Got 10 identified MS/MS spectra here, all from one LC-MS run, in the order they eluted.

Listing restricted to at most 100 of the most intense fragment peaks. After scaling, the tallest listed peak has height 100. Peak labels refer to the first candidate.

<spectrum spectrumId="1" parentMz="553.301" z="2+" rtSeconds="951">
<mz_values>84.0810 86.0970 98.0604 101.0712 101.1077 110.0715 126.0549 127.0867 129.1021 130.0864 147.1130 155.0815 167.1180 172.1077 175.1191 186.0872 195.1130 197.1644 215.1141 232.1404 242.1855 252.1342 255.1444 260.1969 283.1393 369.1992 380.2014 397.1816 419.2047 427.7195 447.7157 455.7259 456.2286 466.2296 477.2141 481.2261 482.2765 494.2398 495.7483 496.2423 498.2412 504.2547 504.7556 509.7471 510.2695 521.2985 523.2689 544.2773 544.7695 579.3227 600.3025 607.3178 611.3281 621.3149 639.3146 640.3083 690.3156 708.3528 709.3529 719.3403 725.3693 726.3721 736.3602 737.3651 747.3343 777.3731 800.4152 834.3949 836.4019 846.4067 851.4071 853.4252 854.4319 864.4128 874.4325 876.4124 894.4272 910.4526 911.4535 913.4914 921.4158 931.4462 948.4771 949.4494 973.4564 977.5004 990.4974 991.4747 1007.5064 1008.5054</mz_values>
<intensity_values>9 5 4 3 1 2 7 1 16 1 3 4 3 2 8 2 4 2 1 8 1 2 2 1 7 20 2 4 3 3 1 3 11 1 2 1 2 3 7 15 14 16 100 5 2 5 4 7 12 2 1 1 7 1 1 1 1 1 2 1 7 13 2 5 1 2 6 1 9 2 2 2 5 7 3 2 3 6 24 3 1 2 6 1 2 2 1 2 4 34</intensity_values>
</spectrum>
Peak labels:
  147.1130 y1+
  260.1969 y2+
  864.4128 y8+
  977.5004 y9+
  242.1855 b2+
  600.3025 b6+
  747.3343 b7+
  846.4067 b8+
  129.1021 y1-H2O+
  130.0864 y1-NH3+
  800.4152 y8-CH4SO+
  101.1077 a1+
  719.3403 a7+
  521.2985 precursor-CH4SO++
  84.0810 imm. K-NH3
  86.0970 imm. L/I
Match: KIGGEDM(ox)VIK [90%]
Elemental formula: C47H84N12O16S | Theoretical neutral mass: 1104.5849 Da | Intensity explained: 12% | Backbone bonds with an ion: 6 of 9 | Order not shown by the fragments: G3-D6

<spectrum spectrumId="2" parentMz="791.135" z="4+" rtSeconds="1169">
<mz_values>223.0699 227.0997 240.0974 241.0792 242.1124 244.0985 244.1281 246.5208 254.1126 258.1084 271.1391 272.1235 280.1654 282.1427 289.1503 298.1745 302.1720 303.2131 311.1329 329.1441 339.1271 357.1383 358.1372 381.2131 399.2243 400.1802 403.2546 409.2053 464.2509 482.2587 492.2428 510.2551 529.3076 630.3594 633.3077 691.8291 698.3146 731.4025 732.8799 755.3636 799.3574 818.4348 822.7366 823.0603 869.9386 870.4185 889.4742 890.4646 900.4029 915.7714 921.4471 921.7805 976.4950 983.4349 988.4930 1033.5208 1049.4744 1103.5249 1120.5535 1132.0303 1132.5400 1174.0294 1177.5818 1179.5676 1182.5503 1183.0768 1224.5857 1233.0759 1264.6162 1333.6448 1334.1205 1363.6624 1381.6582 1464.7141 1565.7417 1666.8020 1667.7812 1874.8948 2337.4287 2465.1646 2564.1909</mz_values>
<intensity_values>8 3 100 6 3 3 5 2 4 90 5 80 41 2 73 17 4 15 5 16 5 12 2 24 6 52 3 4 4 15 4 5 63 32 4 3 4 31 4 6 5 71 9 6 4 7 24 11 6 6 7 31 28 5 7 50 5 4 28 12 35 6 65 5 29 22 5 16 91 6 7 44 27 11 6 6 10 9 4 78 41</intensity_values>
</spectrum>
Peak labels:
  303.2131 y2+
  529.3076 y4+
  630.3594 y5+
  731.4025 y6+
  818.4348 y7+
  889.4742 y8+
  976.4950 y9+
  1033.5208 y10+
  1120.5535 y11+
  1177.5818 y12+
  1264.6162 y13+
  1363.6624 y14+
  1464.7141 y15+
  732.8799 y15++
  1565.7417 y16+
  1666.8020 y17+
  1874.8948 y19+
  988.4930 y20++
  1103.5249 y22++
  1132.0303 y23++
  1182.5503 y24++
  2465.1646 y25+
  1233.0759 y25++
  2564.1909 y26+
  1381.6582 y28++
  921.4471 y28+++
  272.1235 b3+
  400.1802 b4+
  1174.0294 y24-NH3++
  1224.5857 y25-NH3++
  254.1126 b3-H2O+
  244.1281 a3+
  227.0997 int PE
  240.0974 int EQ-H2O
  258.1084 int EQ
  280.1654 int PTV-H2O
  298.1745 int PTV
  302.1720 int TVT
  311.1329 int AEQ-H2O
  329.1441 int AEQ
  399.2243 int PTVT
Match: AAEQPTVTTGTETHATTTVSGSGSASTTPERK [99%]
Elemental formula: C128H213N39O54 | Theoretical neutral mass: 3160.5120 Da | Intensity explained: 76% | Backbone bonds with an ion: 24 of 31 | Order not shown by the fragments: A1-E3, P5-T6, T11-E12, H14-A15, P29-E30, R31-K32

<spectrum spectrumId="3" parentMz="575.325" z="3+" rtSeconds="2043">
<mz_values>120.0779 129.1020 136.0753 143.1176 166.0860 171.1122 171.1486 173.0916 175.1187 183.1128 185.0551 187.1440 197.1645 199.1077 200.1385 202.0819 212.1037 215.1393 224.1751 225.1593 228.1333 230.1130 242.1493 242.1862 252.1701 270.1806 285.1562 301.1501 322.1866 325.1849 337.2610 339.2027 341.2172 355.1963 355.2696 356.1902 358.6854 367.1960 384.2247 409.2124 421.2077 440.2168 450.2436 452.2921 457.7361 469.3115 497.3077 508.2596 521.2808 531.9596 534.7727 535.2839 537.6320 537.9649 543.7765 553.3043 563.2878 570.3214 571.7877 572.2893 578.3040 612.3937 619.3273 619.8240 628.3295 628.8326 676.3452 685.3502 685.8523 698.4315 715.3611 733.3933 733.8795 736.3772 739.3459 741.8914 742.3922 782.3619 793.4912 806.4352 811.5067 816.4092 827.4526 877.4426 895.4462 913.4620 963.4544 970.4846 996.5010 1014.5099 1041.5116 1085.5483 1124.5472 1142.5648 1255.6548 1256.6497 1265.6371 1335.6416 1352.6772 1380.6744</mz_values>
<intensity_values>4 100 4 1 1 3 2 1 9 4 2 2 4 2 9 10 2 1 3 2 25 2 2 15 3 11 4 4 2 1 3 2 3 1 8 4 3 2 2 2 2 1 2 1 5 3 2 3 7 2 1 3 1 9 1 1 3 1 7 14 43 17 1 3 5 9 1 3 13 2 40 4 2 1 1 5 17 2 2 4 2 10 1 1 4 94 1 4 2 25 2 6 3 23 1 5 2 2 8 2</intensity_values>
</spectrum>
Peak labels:
  175.1187 y1+
  322.1866 y2+
  450.2436 y3+
  521.2808 y4+
  578.3040 y5+
  715.3611 y6+
  816.4092 y7+
  913.4620 y8+
  1014.5099 y9+
  1085.5483 y10+
  1142.5648 y11+
  571.7877 y11++
  1255.6548 y12+
  628.3295 y12++
  685.3502 y13++
  741.8914 y14++
  537.6320 y15+++
  242.1862 b2+
  355.2696 b3+
  469.3115 b4+
  811.5067 b8+
  895.4462 y8-H2O+
  996.5010 y9-H2O+
  1124.5472 y11-H2O+
  619.3273 y12-H2O++
  1352.6772 y13-NH3+
  676.3452 y13-H2O++
  224.1751 b2-H2O+
  225.1593 b2-NH3+
  337.2610 b3-H2O+
  793.4912 b8-H2O+
  143.1176 int LG-CO
  171.1122 int LG
  173.0916 int AT
  199.1077 int TP
  200.1385 int LN-CO
  212.1037 int GAT-H2O
  228.1333 int LN
  230.1130 int GAT
  242.1493 int LGA
  285.1562 int NLG
  341.2172 int LNL
  356.1902 int NLGA
Match: IKLNLGATPTHGAQFR [99%]
Elemental formula: C77H126N24O21 | Theoretical neutral mass: 1722.9529 Da | Intensity explained: 56% | Backbone bonds with an ion: 15 of 15 | Order not shown by the fragments: none

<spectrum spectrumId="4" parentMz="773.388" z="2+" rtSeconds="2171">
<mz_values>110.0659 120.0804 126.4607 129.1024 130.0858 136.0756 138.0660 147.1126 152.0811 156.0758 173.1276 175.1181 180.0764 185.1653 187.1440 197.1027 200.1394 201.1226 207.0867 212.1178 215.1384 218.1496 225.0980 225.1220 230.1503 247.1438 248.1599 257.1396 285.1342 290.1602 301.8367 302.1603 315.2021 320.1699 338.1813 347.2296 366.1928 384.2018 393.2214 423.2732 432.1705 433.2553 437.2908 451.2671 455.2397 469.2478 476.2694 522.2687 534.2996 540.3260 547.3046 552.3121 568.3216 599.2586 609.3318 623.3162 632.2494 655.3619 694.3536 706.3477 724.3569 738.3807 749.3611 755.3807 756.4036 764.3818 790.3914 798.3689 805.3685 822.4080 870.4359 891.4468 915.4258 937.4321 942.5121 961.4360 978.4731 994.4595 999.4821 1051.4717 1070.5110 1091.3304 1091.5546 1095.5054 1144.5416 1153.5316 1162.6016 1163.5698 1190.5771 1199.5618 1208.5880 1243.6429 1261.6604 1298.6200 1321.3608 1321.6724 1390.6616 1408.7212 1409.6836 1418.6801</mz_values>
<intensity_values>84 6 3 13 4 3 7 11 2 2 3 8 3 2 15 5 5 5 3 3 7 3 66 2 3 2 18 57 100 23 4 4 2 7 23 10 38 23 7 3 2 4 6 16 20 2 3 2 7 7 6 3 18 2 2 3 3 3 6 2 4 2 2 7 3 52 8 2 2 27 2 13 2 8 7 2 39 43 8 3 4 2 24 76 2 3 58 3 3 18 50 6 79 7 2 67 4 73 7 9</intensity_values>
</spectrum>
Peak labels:
  175.1181 y1+
  393.2214 y3+
  522.2687 y4+
  623.3162 y5+
  694.3536 y6+
  822.4080 y7+
  937.4321 y8+
  994.4595 y9+
  1095.5054 y10+
  1208.5880 y11+
  1321.6724 y12+
  1408.7212 y13+
  225.0980 b2+
  338.1813 b3+
  451.2671 b4+
  552.3121 b5+
  609.3318 b6+
  724.3569 b7+
  1153.5316 b11+
  805.3685 y7-NH3+
  1190.5771 y11-H2O+
  207.0867 b2-H2O+
  320.1699 b3-H2O+
  433.2553 b4-H2O+
  534.2996 b5-H2O+
  706.3477 b7-H2O+
  197.1027 a2+
  423.2732 a4+
  764.3818 precursor-H2O++
  173.1276 int SL-CO
  187.1440 int LT-CO
  201.1226 int SL
  215.1384 int LT
  120.0804 imm. F
Match: HSLLTGDQATEFAR [99%]
Elemental formula: C66H104N20O23 | Theoretical neutral mass: 1544.7583 Da | Intensity explained: 42% | Backbone bonds with an ion: 12 of 13 | Order not shown by the fragments: F12-A13

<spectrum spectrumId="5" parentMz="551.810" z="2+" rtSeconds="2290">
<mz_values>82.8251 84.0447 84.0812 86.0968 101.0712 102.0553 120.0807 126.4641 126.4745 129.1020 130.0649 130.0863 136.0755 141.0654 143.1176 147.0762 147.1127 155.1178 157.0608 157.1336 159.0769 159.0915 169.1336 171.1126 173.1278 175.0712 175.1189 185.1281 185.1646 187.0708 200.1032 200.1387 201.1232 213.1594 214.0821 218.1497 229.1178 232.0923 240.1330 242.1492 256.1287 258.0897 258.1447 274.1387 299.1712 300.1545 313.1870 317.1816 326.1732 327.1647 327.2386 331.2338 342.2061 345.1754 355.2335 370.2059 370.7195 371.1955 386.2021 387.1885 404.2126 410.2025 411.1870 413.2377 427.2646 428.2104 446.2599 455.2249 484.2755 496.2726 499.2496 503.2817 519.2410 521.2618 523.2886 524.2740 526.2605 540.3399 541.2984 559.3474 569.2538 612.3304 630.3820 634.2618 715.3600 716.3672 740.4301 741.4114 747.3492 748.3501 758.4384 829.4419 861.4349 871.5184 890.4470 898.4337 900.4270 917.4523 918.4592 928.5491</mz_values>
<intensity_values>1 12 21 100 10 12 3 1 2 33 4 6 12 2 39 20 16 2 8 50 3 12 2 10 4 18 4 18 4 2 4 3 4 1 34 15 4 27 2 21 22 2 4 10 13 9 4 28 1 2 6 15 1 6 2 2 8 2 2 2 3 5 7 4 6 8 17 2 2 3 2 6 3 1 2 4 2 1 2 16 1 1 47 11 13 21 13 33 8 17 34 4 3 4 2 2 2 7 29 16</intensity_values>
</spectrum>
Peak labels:
  147.1127 y1+
  218.1497 y2+
  331.2338 y3+
  446.2599 y4+
  559.3474 y5+
  630.3820 y6+
  758.4384 y7+
  871.5184 y8+
  928.5491 y9+
  175.0712 b2+
  232.0923 b3+
  345.1754 b4+
  129.1020 y1-H2O+
  130.0863 y1-NH3+
  200.1387 y2-H2O+
  201.1232 y2-NH3+
  740.4301 y7-H2O+
  741.4114 y7-NH3+
  370.7195 y7-H2O++
  427.2646 y8-H2O++
  157.0608 b2-H2O+
  214.0821 b3-H2O+
  327.1647 b4-H2O+
  455.2249 b5-H2O+
  526.2605 b6-H2O+
  147.0762 a2+
  317.1816 a4+
  143.1176 int GI-CO
  157.1336 int AI-CO
  171.1126 int GI
  185.1281 int AI
  200.1032 int QA
  229.1178 int ID
  240.1330 int SGI-H2O
  242.1492 int IQ
  258.1447 int SGI
  299.1712 int GIQ
  300.1545 int AID
  313.1870 int IQA
  370.2059 int GIQA
  386.2021 int SGIQ
  413.2377 int AIDI
  428.2104 int QAID
  84.0447 imm. Q-NH3
  84.0812 imm. K-NH3
  86.0968 imm. L/I
  101.0712 imm. Q
Match: SSGIQAIDIAK [99%]
Elemental formula: C47H83N13O17 | Theoretical neutral mass: 1101.6030 Da | Intensity explained: 73% | Backbone bonds with an ion: 9 of 10 | Order not shown by the fragments: none
Likely also present: SSVIPDLNEK [z=2] - b3+ 274.1387, b5+ 484.2755, y4+ 503.2817, y6+ 715.3600

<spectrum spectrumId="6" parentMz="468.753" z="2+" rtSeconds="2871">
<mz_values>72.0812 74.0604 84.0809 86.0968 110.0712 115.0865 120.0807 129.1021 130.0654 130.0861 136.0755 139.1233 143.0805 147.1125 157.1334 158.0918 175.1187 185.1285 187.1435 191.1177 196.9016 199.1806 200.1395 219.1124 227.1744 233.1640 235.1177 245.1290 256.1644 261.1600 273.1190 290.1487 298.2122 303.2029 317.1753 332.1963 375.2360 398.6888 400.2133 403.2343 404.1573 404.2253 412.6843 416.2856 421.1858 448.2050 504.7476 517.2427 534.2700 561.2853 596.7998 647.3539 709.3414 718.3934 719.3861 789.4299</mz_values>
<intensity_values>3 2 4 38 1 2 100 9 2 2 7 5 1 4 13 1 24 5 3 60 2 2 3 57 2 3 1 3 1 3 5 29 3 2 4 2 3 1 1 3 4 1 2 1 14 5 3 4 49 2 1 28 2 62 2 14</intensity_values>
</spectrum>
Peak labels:
  175.1187 y1+
  421.1858 y3+
  534.2700 y4+
  718.3934 y6+
  789.4299 y7+
  219.1124 b2+
  290.1487 b3+
  403.2343 b4+
  647.3539 b6+
  158.0918 y1-NH3+
  273.1190 y2-NH3+
  404.1573 y3-NH3+
  517.2427 y4-NH3+
  191.1177 a2+
  375.2360 a4+
  115.0865 int AA-CO
  143.0805 int AA
  157.1334 int AI-CO
  185.1285 int AI
  199.1806 int IL-CO
  227.1744 int IL
  256.1644 int AAI
  298.2122 int AIL
  86.0968 imm. L/I
  120.0807 imm. F
Match: FAAILMDR [99%]
Elemental formula: C42H69N11O11S | Theoretical neutral mass: 935.4899 Da | Intensity explained: 86% | Backbone bonds with an ion: 7 of 7 | Order not shown by the fragments: none

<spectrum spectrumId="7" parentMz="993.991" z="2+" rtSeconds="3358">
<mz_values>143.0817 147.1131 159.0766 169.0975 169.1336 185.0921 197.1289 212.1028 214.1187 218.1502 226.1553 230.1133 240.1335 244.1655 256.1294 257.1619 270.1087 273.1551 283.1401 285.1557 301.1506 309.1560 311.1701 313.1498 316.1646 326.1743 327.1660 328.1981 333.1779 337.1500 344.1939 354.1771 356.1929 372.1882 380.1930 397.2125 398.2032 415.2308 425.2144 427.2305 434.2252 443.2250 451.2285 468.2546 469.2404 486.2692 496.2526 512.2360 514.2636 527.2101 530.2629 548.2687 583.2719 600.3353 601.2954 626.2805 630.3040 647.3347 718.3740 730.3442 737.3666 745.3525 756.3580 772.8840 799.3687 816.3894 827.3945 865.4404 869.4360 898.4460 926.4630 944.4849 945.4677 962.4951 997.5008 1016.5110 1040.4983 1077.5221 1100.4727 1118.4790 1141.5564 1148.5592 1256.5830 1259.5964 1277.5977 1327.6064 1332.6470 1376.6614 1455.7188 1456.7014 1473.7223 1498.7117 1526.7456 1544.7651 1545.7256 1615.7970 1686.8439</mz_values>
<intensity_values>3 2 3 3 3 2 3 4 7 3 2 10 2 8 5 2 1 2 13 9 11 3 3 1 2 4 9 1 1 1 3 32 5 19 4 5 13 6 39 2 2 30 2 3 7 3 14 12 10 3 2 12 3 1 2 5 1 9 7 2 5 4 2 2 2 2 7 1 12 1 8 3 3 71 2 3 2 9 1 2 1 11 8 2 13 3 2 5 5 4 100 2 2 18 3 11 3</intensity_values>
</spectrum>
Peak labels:
  147.1131 y1+
  218.1502 y2+
  333.1779 y3+
  434.2252 y4+
  548.2687 y5+
  647.3347 y6+
  718.3740 y7+
  865.4404 y8+
  962.4951 y9+
  1077.5221 y10+
  1148.5592 y11+
  1277.5977 y12+
  1376.6614 y13+
  1473.7223 y14+
  737.3666 y14++
  1544.7651 y15+
  772.8840 y15++
  1615.7970 y16+
  1686.8439 y17+
  159.0766 b2+
  230.1133 b3+
  301.1506 b4+
  372.1882 b5+
  443.2250 b6+
  514.2636 b7+
  530.2629 y5-H2O+
  630.3040 y6-NH3+
  944.4849 y9-H2O+
  945.4677 y9-NH3+
  1259.5964 y12-H2O+
  1455.7188 y14-H2O+
  1456.7014 y14-NH3+
  1526.7456 y15-H2O+
  212.1028 b3-H2O+
  283.1401 b4-H2O+
  354.1771 b5-H2O+
  425.2144 b6-H2O+
  496.2526 b7-H2O+
  273.1551 a4+
  344.1939 a5+
  415.2308 a6+
  486.2692 a7+
  143.0817 int AA
  169.0975 int AP
  169.1336 int PV-CO
  197.1289 int PV
  214.1187 int VN
  240.1335 int AAP
  285.1557 int AVN
  311.1701 int AAAP
  316.1646 int PFA
  326.1743 int PVE
  512.2360 int PVEAD
Match: SAAAAAAPVEADPFAVNTDAK [99%]
Elemental formula: C86H135N23O31 | Theoretical neutral mass: 1985.9694 Da | Intensity explained: 78% | Backbone bonds with an ion: 19 of 20 | Order not shown by the fragments: S1-A2

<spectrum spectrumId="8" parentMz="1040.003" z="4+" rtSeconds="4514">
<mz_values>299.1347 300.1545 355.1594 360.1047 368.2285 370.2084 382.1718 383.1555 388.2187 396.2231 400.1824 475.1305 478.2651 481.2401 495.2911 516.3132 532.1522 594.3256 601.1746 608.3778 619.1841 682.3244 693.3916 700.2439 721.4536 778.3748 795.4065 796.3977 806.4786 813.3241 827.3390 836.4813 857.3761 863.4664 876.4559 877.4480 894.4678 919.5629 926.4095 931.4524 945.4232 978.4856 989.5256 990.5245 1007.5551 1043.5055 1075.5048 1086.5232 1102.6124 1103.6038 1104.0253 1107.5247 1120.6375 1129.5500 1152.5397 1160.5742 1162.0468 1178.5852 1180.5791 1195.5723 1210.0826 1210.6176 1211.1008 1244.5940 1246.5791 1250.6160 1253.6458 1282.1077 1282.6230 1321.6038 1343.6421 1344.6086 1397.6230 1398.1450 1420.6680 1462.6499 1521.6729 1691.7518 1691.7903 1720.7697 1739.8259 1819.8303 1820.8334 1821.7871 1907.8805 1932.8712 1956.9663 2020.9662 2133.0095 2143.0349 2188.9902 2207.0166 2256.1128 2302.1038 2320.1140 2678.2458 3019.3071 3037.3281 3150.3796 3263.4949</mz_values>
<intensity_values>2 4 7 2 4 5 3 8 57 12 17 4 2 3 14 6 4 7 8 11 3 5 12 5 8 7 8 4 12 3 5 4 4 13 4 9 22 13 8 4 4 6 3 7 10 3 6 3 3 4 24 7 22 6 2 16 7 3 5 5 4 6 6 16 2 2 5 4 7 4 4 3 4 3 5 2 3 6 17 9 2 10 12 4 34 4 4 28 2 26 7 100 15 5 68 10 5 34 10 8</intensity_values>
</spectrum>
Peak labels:
  388.2187 y4+
  516.3132 y5+
  863.4664 y8+
  978.4856 y9+
  1107.5247 y10+
  1244.5940 y11+
  1343.6421 y12+
  1691.7903 y15+
  1820.8334 y16+
  1907.8805 y17+
  2020.9662 y18+
  1075.5048 y19++
  2207.0166 y20+
  1104.0253 y20++
  2320.1140 y21+
  1160.5742 y21++
  1210.0826 y22++
  1282.1077 y24++
  2678.2458 y25+
  3037.3281 y28+
  3150.3796 y29+
  3263.4949 y30+
  299.1347 b3+
  400.1824 b4+
  682.3244 b7+
  795.4065 b8+
  894.4678 b9+
  1007.5551 b10+
  1120.6375 b11+
  370.2084 y4-H2O+
  481.2401 y9-NH3++
  945.4232 y17-H2O++
  1956.9663 y18-CH4SO+
  2133.0095 y19-NH3+
  1043.5055 y19-CH4SO++
  2143.0349 y20-CH4SO+
  2188.9902 y20-H2O+
  2256.1128 y21-CH4SO+
  2302.1038 y21-H2O+
  3019.3071 y28-H2O+
  382.1718 b4-H2O+
  383.1555 b4-NH3+
  778.3748 b8-NH3+
  876.4559 b9-H2O+
  877.4480 b9-NH3+
  989.5256 b10-H2O+
  990.5245 b10-NH3+
  1102.6124 b11-H2O+
  1103.6038 b11-NH3+
  1720.7697 b17-H2O+
  300.1545 int IGE
  360.1047 int DED
  396.2231 int PGQI
  475.1305 int DEDD
  495.2911 int PGQIV
  594.3256 int PTPGQI
  608.3778 int PGQIVL
Match: SNPTPGQIVLIDEDDGSVIGELSEGYQVHEDSM(ox)LKPGSK [99%]
Elemental formula: C177H282N46O67S | Theoretical neutral mass: 4155.9794 Da | Intensity explained: 78% | Backbone bonds with an ion: 24 of 38 | Order not shown by the fragments: S1-P3, P5-Q7, D12-D14, G16-S17, G25-Q27, S32-L34, P36-K39

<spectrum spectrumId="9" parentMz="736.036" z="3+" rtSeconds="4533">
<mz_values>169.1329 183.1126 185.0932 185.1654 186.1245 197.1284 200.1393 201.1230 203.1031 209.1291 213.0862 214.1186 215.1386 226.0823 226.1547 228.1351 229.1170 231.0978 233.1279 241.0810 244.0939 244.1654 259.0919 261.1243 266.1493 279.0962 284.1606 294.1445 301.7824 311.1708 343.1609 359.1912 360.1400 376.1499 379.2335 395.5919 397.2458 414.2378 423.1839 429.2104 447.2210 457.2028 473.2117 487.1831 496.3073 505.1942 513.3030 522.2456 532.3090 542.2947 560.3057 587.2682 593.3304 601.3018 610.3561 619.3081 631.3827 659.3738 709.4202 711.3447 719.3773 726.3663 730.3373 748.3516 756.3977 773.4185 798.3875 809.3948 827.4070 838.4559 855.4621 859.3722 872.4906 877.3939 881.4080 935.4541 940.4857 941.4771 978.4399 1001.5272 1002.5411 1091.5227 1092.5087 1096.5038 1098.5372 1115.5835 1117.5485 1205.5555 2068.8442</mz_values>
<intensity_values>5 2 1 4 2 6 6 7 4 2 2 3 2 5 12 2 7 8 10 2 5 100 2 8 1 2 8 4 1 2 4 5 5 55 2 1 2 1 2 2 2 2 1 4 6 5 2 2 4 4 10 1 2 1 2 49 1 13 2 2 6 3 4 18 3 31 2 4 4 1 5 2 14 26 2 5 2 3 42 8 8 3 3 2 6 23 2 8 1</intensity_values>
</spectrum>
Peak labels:
  244.1654 y2+
  359.1912 y3+
  619.3081 y5+
  748.3516 y6+
  877.3939 y7+
  978.4399 y8+
  1091.5227 y9+
  1205.5555 y10+
  261.1243 b2+
  447.2210 b4+
  560.3057 b5+
  659.3738 b6+
  773.4185 b7+
  872.4906 b8+
  1001.5272 b9+
  1115.5835 b10+
  226.1547 y2-H2O+
  601.3018 y5-H2O+
  730.3373 y6-H2O+
  859.3722 y7-H2O+
  429.2104 b4-H2O+
  542.2947 b5-H2O+
  756.3977 b7-NH3+
  855.4621 b8-NH3+
  1098.5372 b10-NH3+
  233.1279 a2+
  532.3090 a5+
  631.3827 a6+
  169.1329 int PV-CO
  183.1126 int SL-H2O
  185.0932 int DP-CO
  186.1245 int VN-CO
  197.1284 int PV
  200.1393 int NL-CO
  201.1230 int SL
  203.1031 int TE-CO
  213.0862 int DP
  214.1186 int VN
  215.1386 int LT
  226.0823 int EN-H2O
  228.1351 int NL
  229.1170 int VE
  231.0978 int TE
  241.0810 int EE-H2O
  244.0939 int EN
  259.0919 int EE
  266.1493 int PVS-H2O
  279.0962 int YD
  284.1606 int PVS
  343.1609 int NVE
  360.1400 int TEE
  376.1499 int PYD
  397.2458 int PVSL
  457.2028 int NVEN
  505.1942 int EPYD
  610.3561 int PVSLVN
Match: YPVSLVNVENLTEEPYDPK [99%]
Elemental formula: C100H152N22O34 | Theoretical neutral mass: 2205.0841 Da | Intensity explained: 87% | Backbone bonds with an ion: 14 of 18 | Order not shown by the fragments: Y1-P2, V3-S4, P15-Y16, P18-K19

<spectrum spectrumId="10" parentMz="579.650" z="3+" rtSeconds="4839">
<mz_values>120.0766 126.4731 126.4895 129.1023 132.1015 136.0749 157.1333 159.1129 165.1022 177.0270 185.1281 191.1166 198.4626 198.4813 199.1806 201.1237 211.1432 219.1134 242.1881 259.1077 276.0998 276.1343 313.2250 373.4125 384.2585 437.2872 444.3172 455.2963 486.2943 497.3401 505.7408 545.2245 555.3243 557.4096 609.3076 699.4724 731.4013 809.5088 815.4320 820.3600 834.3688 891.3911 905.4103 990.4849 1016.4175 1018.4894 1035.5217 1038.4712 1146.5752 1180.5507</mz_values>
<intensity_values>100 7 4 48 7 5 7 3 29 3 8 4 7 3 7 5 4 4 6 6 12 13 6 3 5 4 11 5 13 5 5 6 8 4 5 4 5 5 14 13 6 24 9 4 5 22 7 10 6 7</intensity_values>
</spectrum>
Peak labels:
  132.1015 y1+
  444.3172 y4+
  557.4096 y5+
  699.4724 y7+
  731.4013 y14++
  276.1343 b2+
  820.3600 b7+
  891.3911 b8+
  1038.4712 b9+
  1180.5507 b11+
  259.1077 b2-NH3+
  313.2250 int ALK
  384.2585 int AALK
Match: FQGSREDAFAALKALL [90%]
Elemental formula: C79H125N21O23 | Theoretical neutral mass: 1735.9257 Da | Intensity explained: 22% | Backbone bonds with an ion: 7 of 15 | Order not shown by the fragments: F1-Q2, G3-D7, K13-L15

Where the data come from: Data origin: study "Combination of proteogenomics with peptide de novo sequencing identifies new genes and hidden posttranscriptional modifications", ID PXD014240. Source species: Sordaria macrospora. Sample details: strain: R19027 (wild type); genotype: wild type; genome: PRJNA391581; material: mycelium; time: 7 days; medium: BMM liquid medium; method: trypsin digestion, pH 8. Proteins were subjected to digestion with trypsin.